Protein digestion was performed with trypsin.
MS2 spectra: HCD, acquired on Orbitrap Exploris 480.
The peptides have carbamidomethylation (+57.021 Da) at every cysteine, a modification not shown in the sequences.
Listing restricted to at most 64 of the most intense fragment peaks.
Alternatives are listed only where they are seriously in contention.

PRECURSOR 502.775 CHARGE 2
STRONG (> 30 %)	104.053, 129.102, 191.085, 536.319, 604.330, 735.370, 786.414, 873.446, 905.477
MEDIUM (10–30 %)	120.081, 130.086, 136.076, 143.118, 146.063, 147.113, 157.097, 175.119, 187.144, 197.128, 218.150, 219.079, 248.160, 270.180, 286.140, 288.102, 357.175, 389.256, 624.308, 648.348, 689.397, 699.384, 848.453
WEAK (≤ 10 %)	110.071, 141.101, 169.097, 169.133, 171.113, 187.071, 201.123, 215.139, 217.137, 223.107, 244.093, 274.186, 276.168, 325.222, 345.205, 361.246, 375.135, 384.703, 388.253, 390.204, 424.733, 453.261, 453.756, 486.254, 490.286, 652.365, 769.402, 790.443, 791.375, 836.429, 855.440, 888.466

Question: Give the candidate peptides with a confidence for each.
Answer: VGLMNELTK
ID confidence: high, 99%

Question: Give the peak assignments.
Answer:
Imm-M 104.053
a2 129.102
y1-17 130.086
internal GL-28 143.118
y1 147.113
b2 157.097
internal GL 171.113
internal LT-28 187.144
internal LT-18 197.128
internal LT 215.139
internal NE 244.093
y2 248.160
b3 270.180
internal NEL 357.175
y3 361.246
internal MNE 375.135
y7(2+) 424.733
y4 490.286
y5 604.330
y6 735.370
y7 848.453
y8 905.477
Probably mixed in: MSSYFLTR, 2+, precursor 502.75. Ions: y1 175.119, b2 219.079, y2 276.168, y4 536.319, y5 699.384, y6 786.414, y7 873.446